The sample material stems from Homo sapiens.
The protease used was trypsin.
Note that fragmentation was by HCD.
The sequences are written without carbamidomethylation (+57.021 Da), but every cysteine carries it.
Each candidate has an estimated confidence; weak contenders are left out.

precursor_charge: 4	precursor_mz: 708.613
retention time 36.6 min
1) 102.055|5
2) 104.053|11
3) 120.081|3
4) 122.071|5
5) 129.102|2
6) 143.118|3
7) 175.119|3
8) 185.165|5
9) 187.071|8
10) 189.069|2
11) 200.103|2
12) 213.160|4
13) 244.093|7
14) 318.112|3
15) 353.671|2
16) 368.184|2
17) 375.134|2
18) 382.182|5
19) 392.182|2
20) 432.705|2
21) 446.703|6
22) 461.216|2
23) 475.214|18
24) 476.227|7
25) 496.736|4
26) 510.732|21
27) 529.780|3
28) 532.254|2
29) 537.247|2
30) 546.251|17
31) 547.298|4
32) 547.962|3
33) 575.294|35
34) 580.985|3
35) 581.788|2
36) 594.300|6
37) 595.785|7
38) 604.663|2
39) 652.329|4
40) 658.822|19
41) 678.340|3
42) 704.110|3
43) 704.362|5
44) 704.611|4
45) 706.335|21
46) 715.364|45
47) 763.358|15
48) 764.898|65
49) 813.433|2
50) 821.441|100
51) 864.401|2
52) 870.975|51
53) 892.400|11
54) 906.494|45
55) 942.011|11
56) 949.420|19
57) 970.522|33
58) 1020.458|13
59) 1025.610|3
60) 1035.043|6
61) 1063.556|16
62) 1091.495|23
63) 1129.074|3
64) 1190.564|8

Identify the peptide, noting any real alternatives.
RDGFVMGEGAAVLVLEEYEHAVQRR
Posterior probability: 99%
Close rivals: none

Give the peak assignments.
- 102.06: Imm-E
- 104.05: Imm-M
- 120.08: Imm-F
- 175.12: y1
- 185.17: internal VL-CO
- 187.07: internal GE
- 189.07: internal MG
- 200.10: internal GAA
- 213.16: internal VL
- 244.09: internal GEG
- 318.11: internal MGE
- 353.67: b6 2+
- 375.13: internal MGEG
- 382.18: b7 2+
- 446.70: b8 2+
- 475.21: b9 2+
- 476.23: b4
- 510.73: b10 2+
- 529.78: y8 2+
- 537.25: b11-H2O 2+
- 546.25: b11 2+
- 547.30: a5
- 547.96: y13 3+
- 575.29: b5
- 580.99: y14 3+
- 594.30: y9 2+
- 595.79: b12 2+
- 604.66: y15 3+
- 652.33: b13 2+
- 658.82: y10 2+
- 678.34: a6
- 704.11: p-H2O 4+
- 704.36: p-NH3 4+
- 704.61: p-NH3 4+ M+1
- 706.34: b6
- 715.36: y11 2+
- 763.36: b7
- 764.90: y12 2+
- 821.44: y13 2+
- 864.40: a8
- 870.98: y14 2+
- 892.40: b8
- 906.49: y15 2+
- 942.01: y16 2+
- 949.42: b9
- 970.52: y17 2+
- 1020.46: b10
- 1035.04: y18 2+
- 1063.56: y19 2+
- 1091.50: b11
- 1129.07: y20 2+
- 1190.56: b12

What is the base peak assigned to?
At m/z 821.441: y13 2+, corresponding to the last 13 residues (LVLEEYEHAVQRR), charge 2+.